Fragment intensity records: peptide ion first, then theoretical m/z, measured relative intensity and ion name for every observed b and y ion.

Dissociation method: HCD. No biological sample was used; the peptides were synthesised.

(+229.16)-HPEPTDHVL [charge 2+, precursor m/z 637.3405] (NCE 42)
moz 231.170 I 6 annotation y2
moz 345.692 I 3 annotation b4^2+
moz 367.229 I 100 annotation b1
moz 368.229 I 15 annotation y3
moz 396.216 I 1 annotation b5^2+
moz 453.730 I 16 annotation b6^2+
moz 454.230 I 6 annotation y8^2+
moz 464.282 I 3 annotation b2
moz 483.256 I 1 annotation y4
moz 522.259 I 11 annotation b7^2+
moz 593.324 I 46 annotation b3
moz 681.357 I 4 annotation y6
moz 791.425 I 4 annotation b5
moz 906.452 I 47 annotation b6
moz 907.452 I 21 annotation y8
moz 1043.511 I 1 annotation b7

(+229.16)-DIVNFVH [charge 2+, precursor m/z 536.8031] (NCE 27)
moz 156.077 I 100 annotation y1
moz 255.145 I 12 annotation y2
moz 345.197 I 2 annotation b1
moz 402.214 I 2 annotation y3
moz 458.281 I 4 annotation b2
moz 516.257 I 1 annotation y4
moz 557.350 I 6 annotation b3
moz 671.393 I 25 annotation b4
moz 818.461 I 43 annotation b5
moz 917.529 I 64 annotation b6

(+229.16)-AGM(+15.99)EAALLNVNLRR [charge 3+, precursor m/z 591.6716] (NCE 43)
moz 175.119 I 100 annotation y1
moz 222.656 I 3 annotation y3^2+
moz 279.677 I 4 annotation y4^2+
moz 301.207 I 15 annotation b1
moz 329.211 I 6 annotation y5^2+
moz 358.229 I 19 annotation b2
moz 386.233 I 8 annotation y6^2+
moz 442.775 I 12 annotation y7^2+
moz 444.304 I 3 annotation y3
moz 499.317 I 9 annotation y8^2+
moz 505.264 I 11 annotation b3
moz 534.835 I 8 annotation y9^2+
moz 558.347 I 9 annotation y4
moz 634.307 I 22 annotation b4
moz 634.875 I 11 annotation y11^2+
moz 657.415 I 5 annotation y5
moz 705.344 I 9 annotation b5
moz 771.458 I 11 annotation y6
moz 884.542 I 6 annotation y7
moz 889.465 I 4 annotation b7
moz 997.627 I 3 annotation y8
moz 1068.664 I 2 annotation y9

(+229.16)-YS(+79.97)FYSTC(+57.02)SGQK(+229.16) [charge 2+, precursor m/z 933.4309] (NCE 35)
moz 376.276 I 100 annotation y1
moz 393.234 I 72 annotation b1
moz 504.334 I 17 annotation y2
moz 561.356 I 45 annotation y3
moz 648.388 I 40 annotation y4
moz 808.418 I 35 annotation y5
moz 909.466 I 35 annotation y6
moz 996.498 I 53 annotation y7
moz 1159.562 I 33 annotation y8
moz 1306.630 I 26 annotation y9

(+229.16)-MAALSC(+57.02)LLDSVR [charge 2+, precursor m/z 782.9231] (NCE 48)
moz 175.119 I 58 annotation y1
moz 274.187 I 8 annotation y2
moz 361.219 I 100 annotation y3
moz 432.248 I 39 annotation b2
moz 476.246 I 4 annotation y4
moz 503.285 I 51 annotation b3
moz 589.330 I 1 annotation y5
moz 616.369 I 19 annotation b4
moz 702.414 I 3 annotation y6
moz 703.401 I 14 annotation b5
moz 862.445 I 2 annotation y7
moz 863.432 I 8 annotation b6
moz 949.477 I 2 annotation y8
moz 976.516 I 2 annotation b7
moz 1133.598 I 2 annotation y10
moz 1204.635 I 2 annotation y11

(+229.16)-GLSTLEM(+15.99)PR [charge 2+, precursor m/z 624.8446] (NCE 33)
moz 175.119 I 18 annotation y1
moz 272.172 I 41 annotation y2
moz 287.192 I 27 annotation b1
moz 400.276 I 28 annotation b2
moz 419.207 I 32 annotation y3
moz 487.308 I 15 annotation b3
moz 548.250 I 2 annotation y4
moz 588.355 I 33 annotation b4
moz 661.334 I 4 annotation y5
moz 701.440 I 37 annotation b5
moz 762.381 I 4 annotation y6
moz 830.482 I 100 annotation b6
moz 849.413 I 11 annotation y7
moz 962.498 I 6 annotation y8
moz 977.518 I 23 annotation b7

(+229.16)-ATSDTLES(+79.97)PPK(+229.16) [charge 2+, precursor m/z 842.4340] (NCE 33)
moz 301.207 I 12 annotation b1
moz 376.276 I 35 annotation y1
moz 402.255 I 7 annotation b2
moz 473.328 I 15 annotation y2
moz 489.287 I 4 annotation b3
moz 570.381 I 100 annotation y3
moz 604.314 I 28 annotation b4
moz 705.362 I 11 annotation b5
moz 737.380 I 2 annotation y4
moz 818.446 I 13 annotation b6
moz 947.488 I 9 annotation b7
moz 1080.554 I 1 annotation y7
moz 1114.487 I 1 annotation b8

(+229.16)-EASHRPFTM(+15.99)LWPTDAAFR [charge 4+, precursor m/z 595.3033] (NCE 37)
moz 175.119 I 13 annotation y1
moz 322.187 I 2 annotation y2
moz 359.213 I 3 annotation b1
moz 385.875 I 6 annotation b8^3+
moz 389.198 I 14 annotation y7^2+
moz 393.224 I 5 annotation y3
moz 405.725 I 8 annotation b5^2+
moz 430.250 I 1 annotation b2
moz 434.887 I 11 annotation b9^3+
moz 464.262 I 35 annotation y4
moz 517.282 I 3 annotation b3
moz 527.785 I 4 annotation b7^2+
moz 534.608 I 4 annotation b11^3+
moz 578.309 I 23 annotation b8^2+
moz 579.289 I 17 annotation y5
moz 651.827 I 89 annotation b9^2+
moz 680.336 I 20 annotation y6
moz 708.369 I 40 annotation b10^2+
moz 777.389 I 100 annotation y7
moz 801.408 I 5 annotation b11^2+
moz 963.468 I 2 annotation y8

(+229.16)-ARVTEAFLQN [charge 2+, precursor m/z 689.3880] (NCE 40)
moz 133.061 I 21 annotation y1
moz 261.119 I 12 annotation y2
moz 301.207 I 5 annotation b1
moz 374.203 I 1 annotation y3
moz 393.737 I 61 annotation b5^2+
moz 429.256 I 80 annotation b6^2+
moz 457.308 I 9 annotation b2
moz 502.790 I 100 annotation b7^2+
moz 556.377 I 2 annotation b3
moz 559.332 I 29 annotation b8^2+
moz 623.361 I 13 annotation b9^2+
moz 657.424 I 3 annotation b4
moz 786.467 I 31 annotation b5
moz 857.504 I 36 annotation b6
moz 1004.573 I 42 annotation b7
moz 1117.657 I 8 annotation b8

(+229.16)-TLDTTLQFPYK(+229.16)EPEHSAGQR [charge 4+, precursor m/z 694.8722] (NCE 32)
moz 175.119 I 12 annotation y1
moz 328.167 I 4 annotation y6^2+
moz 331.218 I 1 annotation b1
moz 360.199 I 1 annotation y3
moz 431.236 I 3 annotation y4
moz 441.215 I 6 annotation y8^2+
moz 444.302 I 2 annotation b2
moz 518.268 I 9 annotation y5
moz 543.284 I 19 annotation y12^3+
moz 559.329 I 9 annotation b3
moz 592.307 I 7 annotation y13^3+
moz 634.994 I 1 annotation y14^3+
moz 655.327 I 8 annotation y6
moz 660.377 I 9 annotation b4
moz 684.365 I 8 annotation y10^2+
moz 753.740 I 1 annotation b15^3+
moz 761.424 I 36 annotation b5
moz 765.897 I 8 annotation y11^2+
moz 782.751 I 1 annotation b16^3+
moz 814.423 I 100 annotation y12^2+
moz 874.508 I 24 annotation b6
moz 881.422 I 10 annotation y8
moz 887.957 I 34 annotation y13^2+
moz 948.530 I 4 annotation b12^2+
moz 951.987 I 12 annotation y14^2+
moz 1002.567 I 18 annotation b7
moz 1008.529 I 3 annotation y15^2+
moz 1010.465 I 3 annotation y9
moz 1061.577 I 2 annotation b14^2+
moz 1149.635 I 4 annotation b8

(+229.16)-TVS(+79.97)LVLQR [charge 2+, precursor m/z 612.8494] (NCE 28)
moz 175.119 I 91 annotation y1
moz 303.178 I 32 annotation y2
moz 331.218 I 39 annotation b1
moz 416.262 I 100 annotation y3
moz 430.286 I 28 annotation b2
moz 515.330 I 31 annotation y4
moz 628.414 I 69 annotation y5
moz 710.369 I 5 annotation b4
moz 809.437 I 42 annotation b5
moz 922.521 I 15 annotation b6
moz 1050.580 I 16 annotation b7

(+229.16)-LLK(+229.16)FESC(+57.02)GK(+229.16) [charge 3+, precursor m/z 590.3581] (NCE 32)
moz 297.168 I 2 annotation y3^2+
moz 340.684 I 1 annotation y4^2+
moz 343.254 I 32 annotation b1
moz 376.276 I 8 annotation y1
moz 407.302 I 36 annotation b3^2+
moz 433.297 I 20 annotation y2
moz 456.338 I 16 annotation b2
moz 480.836 I 23 annotation b4^2+
moz 545.357 I 100 annotation b5^2+
moz 588.873 I 21 annotation b6^2+
moz 593.328 I 19 annotation y3
moz 657.368 I 33 annotation y7^2+
moz 668.889 I 15 annotation b7^2+
moz 680.360 I 57 annotation y4
moz 697.399 I 6 annotation b8^2+
moz 713.910 I 65 annotation y8^2+
moz 809.402 I 17 annotation y5
moz 813.596 I 2 annotation b3
moz 956.471 I 19 annotation y6
moz 960.665 I 1 annotation b4
moz 1089.707 I 2 annotation b5

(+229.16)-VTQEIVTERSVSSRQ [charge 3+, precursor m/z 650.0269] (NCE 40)
moz 147.076 I 18 annotation y1
moz 303.178 I 3 annotation y2
moz 329.239 I 32 annotation b1
moz 390.210 I 5 annotation y3
moz 410.225 I 10 annotation y7^2+
moz 430.286 I 23 annotation b2
moz 474.746 I 2 annotation y8^2+
moz 477.242 I 12 annotation y4
moz 525.270 I 2 annotation y9^2+
moz 558.345 I 41 annotation b3
moz 574.805 I 2 annotation y10^2+
moz 576.310 I 6 annotation y5
moz 631.347 I 10 annotation y11^2+
moz 643.369 I 7 annotation b9^2+
moz 663.342 I 20 annotation y6
moz 686.885 I 3 annotation b10^2+
moz 687.387 I 100 annotation b4
moz 695.868 I 4 annotation y12^2+
moz 736.420 I 5 annotation b11^2+
moz 759.897 I 3 annotation y13^2+
moz 779.936 I 4 annotation b12^2+
moz 800.472 I 28 annotation b5
moz 810.421 I 11 annotation y14^2+
moz 819.443 I 1 annotation y7
moz 823.452 I 8 annotation b13^2+
moz 899.540 I 8 annotation b6
moz 1000.588 I 1 annotation b7
moz 1129.630 I 2 annotation b8